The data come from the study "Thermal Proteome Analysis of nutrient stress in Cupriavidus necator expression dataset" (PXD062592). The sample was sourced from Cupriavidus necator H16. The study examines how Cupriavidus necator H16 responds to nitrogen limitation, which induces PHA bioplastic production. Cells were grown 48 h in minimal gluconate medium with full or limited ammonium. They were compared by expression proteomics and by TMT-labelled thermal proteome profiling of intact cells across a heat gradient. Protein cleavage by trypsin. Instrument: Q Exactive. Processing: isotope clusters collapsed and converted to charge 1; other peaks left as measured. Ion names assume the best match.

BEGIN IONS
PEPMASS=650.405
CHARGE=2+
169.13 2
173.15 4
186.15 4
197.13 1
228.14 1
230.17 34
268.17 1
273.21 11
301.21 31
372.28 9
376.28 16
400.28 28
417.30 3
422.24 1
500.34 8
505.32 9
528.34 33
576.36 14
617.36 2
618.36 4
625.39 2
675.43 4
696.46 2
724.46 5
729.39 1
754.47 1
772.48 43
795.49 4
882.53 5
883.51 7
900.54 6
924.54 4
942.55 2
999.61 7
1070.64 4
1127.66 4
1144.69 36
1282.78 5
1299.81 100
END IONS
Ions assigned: 376.28: y1 +K[TMT6plex], 675.43: y4 +EGI, 772.48: y5 +P, 900.54: y7 +GA, 999.61: y8 +V, 301.21: b1 +[TMT6plex]-A, 400.28: b2 +V, 528.34: b4 +GA, 625.39: b5 +P, 924.54: b8 +EGI, 754.47: y5-H2O, 882.53: y7-H2O, 883.51: y7-NH3, 273.21: a1, 372.28: a2, 500.34: a4, 1299.81: precursor, 228.14: internal VGA, 230.17: cleaved tag
Proposed peptides:
1. [TMT6plex]-AVGAPEGIK[TMT6plex] | weak
2. [TMT6plex]-VAGAPEGIK[TMT6plex] | very weak
Precursor neutral mass: 1298.795 Da